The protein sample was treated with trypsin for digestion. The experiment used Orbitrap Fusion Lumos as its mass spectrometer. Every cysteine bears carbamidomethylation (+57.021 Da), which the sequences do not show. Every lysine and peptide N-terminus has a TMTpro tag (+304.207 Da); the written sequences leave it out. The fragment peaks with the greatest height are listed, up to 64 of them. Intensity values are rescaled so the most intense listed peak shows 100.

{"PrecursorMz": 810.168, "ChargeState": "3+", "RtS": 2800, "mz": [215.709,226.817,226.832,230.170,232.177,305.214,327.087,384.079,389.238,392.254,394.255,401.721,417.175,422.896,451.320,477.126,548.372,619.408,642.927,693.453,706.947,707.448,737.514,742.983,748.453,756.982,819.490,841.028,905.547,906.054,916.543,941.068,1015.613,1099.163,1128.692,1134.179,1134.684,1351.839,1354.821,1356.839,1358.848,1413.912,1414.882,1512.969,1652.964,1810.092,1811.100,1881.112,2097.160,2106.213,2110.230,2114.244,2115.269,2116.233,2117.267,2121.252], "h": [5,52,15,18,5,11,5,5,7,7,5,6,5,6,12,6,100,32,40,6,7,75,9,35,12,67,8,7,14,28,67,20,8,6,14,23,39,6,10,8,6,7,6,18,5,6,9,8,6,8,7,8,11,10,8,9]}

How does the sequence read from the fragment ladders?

Converting the precursor at m/z 810.168 (3+) to neutral mass gives 2427.482 Da.

From the C-terminus, the y series, with water plus one proton (19.018) as its origin:
y1 451.320: +432.302 = K(+304.21)
y2 548.372: +97.052 = P
y3 619.408: +71.036 = A
y4 748.453: +129.045 = E
y5 819.490: +71.037 = A
y6 916.543: +97.053 = P
y7 1015.613: +99.070 = V
The last y ion falls 1412.88 short of MH+, which corresponds to an unassigned stretch

b ions, from the N-terminus, starting at a proton (1.007):
b1 737.514: +736.507 = K(+304.21) with the terminal +304.21
b? 1512.969: +775.455 = an unassigned stretch
b? 1810.092: +297.123 = an unassigned stretch
b? 1881.112: +71.020 = A
From the final b ion to the full peptide (MH+, water subtracted): 529.37 = perhaps K(+304.21) + P (order unknown)

From b 737.514, y 1015.613 and the neutral mass: 676.37 = an unassigned stretch

Putting the steps together: K<676.37>VPAEAPK. This is not a full sequence.

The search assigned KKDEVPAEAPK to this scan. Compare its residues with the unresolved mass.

676.37: K(tmtpro)DE, 676.372 by calculation
Calculated mass 2427.484 Da; observed 2427.482 Da.

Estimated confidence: 99%
Interpreted peaks: 451.320 = y1, 548.372 = y2, 619.408 = y3, 748.453 = y4, 819.490 = y5, 916.543 = y6, 1015.613 = y7, 737.514 = b1, 642.927 = b3²⁺, 707.448 = b4²⁺, 1512.969 = b5, 756.982 = b5²⁺, 841.028 = b7²⁺, 1810.092 = b8, 905.547 = b8²⁺, 1881.112 = b9, 941.068 = b9²⁺, 305.214 = cleaved tag, 906.054 = b8²⁺ M+1, 1811.100 = b8 M+1